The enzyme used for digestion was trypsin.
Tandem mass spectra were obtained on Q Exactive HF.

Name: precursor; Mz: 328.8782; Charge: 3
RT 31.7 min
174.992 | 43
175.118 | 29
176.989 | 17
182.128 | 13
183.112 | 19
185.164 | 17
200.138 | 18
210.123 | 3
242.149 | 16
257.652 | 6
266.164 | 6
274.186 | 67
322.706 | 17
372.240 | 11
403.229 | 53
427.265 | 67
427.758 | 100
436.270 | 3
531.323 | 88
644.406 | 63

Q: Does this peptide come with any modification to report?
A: No, there is none to report.

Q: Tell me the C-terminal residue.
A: Residue: arginine (R).

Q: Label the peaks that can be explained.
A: 175.12 [y1], 242.15 [b2], 257.65 [y4-NH3²⁺], 266.16 [y4²⁺], 274.19 [y2], 322.71 [y5²⁺], 372.24 [y6²⁺], 403.23 [y3], 427.27 [y7-H2O²⁺], 427.76 [y7-NH3²⁺], 436.27 [y7²⁺], 531.32 [y4], 644.41 [y5]

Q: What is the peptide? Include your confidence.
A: IQVIKEVR
Match confidence: very strong

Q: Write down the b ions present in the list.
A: b2.